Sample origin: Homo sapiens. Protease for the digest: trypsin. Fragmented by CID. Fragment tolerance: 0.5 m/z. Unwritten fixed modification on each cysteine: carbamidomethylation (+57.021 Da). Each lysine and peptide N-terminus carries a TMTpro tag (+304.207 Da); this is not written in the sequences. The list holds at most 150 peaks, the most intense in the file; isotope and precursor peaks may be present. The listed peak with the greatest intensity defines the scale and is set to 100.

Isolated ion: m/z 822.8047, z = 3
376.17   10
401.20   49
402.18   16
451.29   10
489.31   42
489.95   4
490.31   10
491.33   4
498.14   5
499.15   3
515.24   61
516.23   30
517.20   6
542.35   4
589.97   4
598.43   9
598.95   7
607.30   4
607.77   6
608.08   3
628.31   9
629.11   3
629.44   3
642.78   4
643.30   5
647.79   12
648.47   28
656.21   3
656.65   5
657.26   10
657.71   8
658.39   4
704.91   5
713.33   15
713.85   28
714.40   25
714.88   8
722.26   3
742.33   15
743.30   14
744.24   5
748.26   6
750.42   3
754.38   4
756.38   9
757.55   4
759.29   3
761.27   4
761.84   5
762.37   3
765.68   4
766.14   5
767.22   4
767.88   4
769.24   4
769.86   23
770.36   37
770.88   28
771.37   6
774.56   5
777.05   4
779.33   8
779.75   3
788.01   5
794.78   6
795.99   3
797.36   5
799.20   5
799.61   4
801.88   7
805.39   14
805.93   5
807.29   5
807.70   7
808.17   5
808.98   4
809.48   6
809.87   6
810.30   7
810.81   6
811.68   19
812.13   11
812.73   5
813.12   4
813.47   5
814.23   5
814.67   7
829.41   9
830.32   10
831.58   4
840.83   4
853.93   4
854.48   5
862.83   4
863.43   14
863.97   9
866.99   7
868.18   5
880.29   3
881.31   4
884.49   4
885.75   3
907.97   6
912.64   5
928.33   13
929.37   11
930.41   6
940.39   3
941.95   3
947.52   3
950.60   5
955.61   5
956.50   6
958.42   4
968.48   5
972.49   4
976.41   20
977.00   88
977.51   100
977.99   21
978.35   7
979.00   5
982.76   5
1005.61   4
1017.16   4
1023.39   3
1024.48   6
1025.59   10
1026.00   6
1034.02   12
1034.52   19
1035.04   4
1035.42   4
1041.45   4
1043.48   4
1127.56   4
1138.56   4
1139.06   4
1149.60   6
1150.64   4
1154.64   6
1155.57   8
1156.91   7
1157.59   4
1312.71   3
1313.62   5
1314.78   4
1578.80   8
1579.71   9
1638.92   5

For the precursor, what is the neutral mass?
That works out to 2465.392 Da: (m/z − 1.00728) × 3.

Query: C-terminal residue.
Arginine, R.

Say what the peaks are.
401.20 (y3), 515.24 (y4), 628.31 (y5), 742.33 (y6), 829.41 (y7), 928.33 (y8), 1041.45 (y9), 1154.64 (y10), 376.17 (b1), 489.31 (b2), 643.30 (b4), 884.49 (b7), 955.61 (b8), 1312.71 (b12), 657.26 (b12++), 713.85 (b13++), 770.36 (b14++), 863.43 (b16++), 977.00 (b18++), 1034.02 (b19++), 809.48 (b6-H2O), 598.43 (b11-H2O++), 647.79 (b12-H2O++), 756.38 (b5 or y14++), 402.18 (y3 isotope)

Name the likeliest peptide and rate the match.
AIPGLAGAGNSVLLVSNLNPER
Estimated probability: 0.99